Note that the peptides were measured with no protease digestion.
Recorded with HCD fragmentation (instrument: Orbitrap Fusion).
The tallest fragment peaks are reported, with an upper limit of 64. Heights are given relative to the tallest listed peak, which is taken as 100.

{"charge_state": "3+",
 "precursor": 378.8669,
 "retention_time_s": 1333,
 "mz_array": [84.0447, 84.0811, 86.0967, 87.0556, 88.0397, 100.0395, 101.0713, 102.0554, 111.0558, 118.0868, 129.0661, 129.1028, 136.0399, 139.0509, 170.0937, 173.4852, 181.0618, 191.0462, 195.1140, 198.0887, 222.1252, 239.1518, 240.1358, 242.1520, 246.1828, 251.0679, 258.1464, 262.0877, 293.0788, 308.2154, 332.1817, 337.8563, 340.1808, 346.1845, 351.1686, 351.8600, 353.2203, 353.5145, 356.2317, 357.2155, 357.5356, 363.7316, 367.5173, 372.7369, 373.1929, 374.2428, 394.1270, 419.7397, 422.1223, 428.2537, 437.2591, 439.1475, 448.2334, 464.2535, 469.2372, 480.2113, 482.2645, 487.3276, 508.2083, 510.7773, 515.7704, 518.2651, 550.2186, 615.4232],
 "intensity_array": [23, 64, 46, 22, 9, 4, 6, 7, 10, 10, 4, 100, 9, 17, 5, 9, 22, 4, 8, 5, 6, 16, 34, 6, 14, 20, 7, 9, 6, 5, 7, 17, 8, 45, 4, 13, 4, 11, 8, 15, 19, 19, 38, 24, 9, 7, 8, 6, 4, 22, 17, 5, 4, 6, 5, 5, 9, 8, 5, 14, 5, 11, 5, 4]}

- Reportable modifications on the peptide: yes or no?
  Yes, the peptide bears oxidation on M2.

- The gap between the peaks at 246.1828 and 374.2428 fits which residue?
  gap=128.0600; residue=glutamine (Q); residue mass=128.0586

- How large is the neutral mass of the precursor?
  With 1.00728 as the proton mass, (m/z − 1.00728) × 3 = 1133.579 Da.

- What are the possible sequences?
  NM[Oxidation]EEKIQKV
Match confidence: 0.99
Could also be: n/a

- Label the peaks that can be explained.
  118.09 is y1, 246.18 is y2, 374.24 is y3, 487.33 is y4, 615.42 is y5, 308.22 is y5++, 372.74 is y6++, 437.26 is y7++, 510.78 is y8++, 262.09 is b2, 356.23 is y3-H2O, 357.22 is y3-NH3, 363.73 is y6-H2O++, 428.25 is y7-H2O++, 198.09 is b2-CH4SO, 87.06 is a1, 357.54 is parent-CH4SO+++, 373.19 is parent-NH3+++, 84.04 is E-H2O immonium, 84.08 is K-NH3 immonium, 86.10 is L/I immonium, 101.07 is Q immonium, 102.06 is E immonium

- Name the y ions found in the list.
  y1, y2, y3, y4, y5, y6, y7 and y8.

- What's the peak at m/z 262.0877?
  m/z 262.0877, ion b2, the first 2 residues (NM), charge 1+.